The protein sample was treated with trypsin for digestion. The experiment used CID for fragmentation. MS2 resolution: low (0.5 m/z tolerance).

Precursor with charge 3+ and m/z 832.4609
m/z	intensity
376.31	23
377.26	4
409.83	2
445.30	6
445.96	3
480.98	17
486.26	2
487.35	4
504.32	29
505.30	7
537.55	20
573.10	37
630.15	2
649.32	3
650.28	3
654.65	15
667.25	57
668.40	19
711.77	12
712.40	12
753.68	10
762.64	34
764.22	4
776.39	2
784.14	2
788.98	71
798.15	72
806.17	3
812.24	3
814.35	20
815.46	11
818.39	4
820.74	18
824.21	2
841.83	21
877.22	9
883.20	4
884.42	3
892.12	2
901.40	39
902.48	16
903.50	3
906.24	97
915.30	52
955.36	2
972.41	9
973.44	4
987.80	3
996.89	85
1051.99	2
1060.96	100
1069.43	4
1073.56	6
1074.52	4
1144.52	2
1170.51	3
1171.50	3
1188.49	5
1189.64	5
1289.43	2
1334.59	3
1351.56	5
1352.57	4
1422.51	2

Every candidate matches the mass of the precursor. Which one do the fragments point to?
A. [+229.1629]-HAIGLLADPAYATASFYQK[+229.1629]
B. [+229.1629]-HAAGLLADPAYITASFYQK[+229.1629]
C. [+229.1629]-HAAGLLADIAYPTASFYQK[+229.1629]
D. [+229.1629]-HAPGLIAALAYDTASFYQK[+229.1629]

[+229.1629]-HAPGLIAALAYDTASFYQK[+229.1629], candidate D.

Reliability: very strong
Matched peaks:
- 376.31: y1
- 377.26: y1 iso1
- 409.83: b6 2+
- 445.30: b7 2+
- 480.98: b8 2+
- 486.26: y2-H2O
- 504.32: y2
- 505.30: y2 iso1
- 537.55: b9 2+ or y7 2+
- 573.10: b10 2+
- 649.32: y3-H2O
- 650.28: y3-NH3
- 654.65: b11 2+
- 667.25: y3
- 668.40: y3 iso1
- 711.77: y10 2+ or b12 2+
- 753.68: b13-H2O 2+
- 762.64: b13 2+
- 788.98: b14-H2O 2+
- 798.15: b14 2+
- 814.35: y4
- 815.46: y4 iso1
- 818.39: b6
- 841.83: b15 2+
- 901.40: y5
- 902.48: y5 iso1
- 906.24: b16-H2O 2+
- 915.30: b16 2+
- 955.36: y6-NH3
- 972.41: y6
- 973.44: y6 iso1
- 996.89: b17 2+
- 1060.96: b18 2+
- 1144.52: b10
- 1170.51: y8-H2O
- 1188.49: y8
- 1189.64: y8 iso1
- 1334.59: y9-NH3
- 1351.56: y9
- 1352.57: y9 iso1